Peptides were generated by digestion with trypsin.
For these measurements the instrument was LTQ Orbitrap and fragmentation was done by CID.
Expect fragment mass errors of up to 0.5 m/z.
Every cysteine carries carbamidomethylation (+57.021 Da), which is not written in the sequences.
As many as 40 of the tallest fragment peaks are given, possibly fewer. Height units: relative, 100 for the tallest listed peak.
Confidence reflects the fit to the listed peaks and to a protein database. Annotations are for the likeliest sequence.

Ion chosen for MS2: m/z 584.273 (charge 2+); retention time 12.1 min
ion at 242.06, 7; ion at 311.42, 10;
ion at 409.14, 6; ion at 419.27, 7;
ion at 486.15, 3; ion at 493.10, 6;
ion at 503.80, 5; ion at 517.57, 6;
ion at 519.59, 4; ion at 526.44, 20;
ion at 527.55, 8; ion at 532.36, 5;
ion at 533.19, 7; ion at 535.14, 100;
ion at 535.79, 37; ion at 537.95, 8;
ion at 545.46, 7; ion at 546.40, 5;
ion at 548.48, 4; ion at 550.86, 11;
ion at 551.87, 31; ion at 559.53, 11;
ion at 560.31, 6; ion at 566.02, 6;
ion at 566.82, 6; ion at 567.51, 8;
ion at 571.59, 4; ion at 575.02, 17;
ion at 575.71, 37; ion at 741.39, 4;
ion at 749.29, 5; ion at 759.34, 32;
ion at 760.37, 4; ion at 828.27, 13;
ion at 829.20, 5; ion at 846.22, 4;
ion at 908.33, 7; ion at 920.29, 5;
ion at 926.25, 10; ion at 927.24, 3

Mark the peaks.
y4 419.27, y5 +N 533.19, y7 +PE 759.34, y8 +S(ph) 926.25, b2 +LK 242.06, b3 +S(ph) 409.14, b6 +PEN 749.29, b8 +GN 920.29, y7-H2O 741.39, y8-H3PO4 828.27, y8-H2O 908.33, precursor-H3PO4 2+ 535.14, precursor-H2O 2+ 575.02, y7 13C 760.37, y8-H3PO4 13C 829.20, y8 13C 927.24

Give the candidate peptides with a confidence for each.
LKS(ph)PENGNTK
Assignment confidence: very strong

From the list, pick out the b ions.
b2, b3, b6 and b8.

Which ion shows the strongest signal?
The peak at m/z 535.14 is the ion precursor-H3PO4 2+, which here means the whole peptide after loss of phosphoric acid.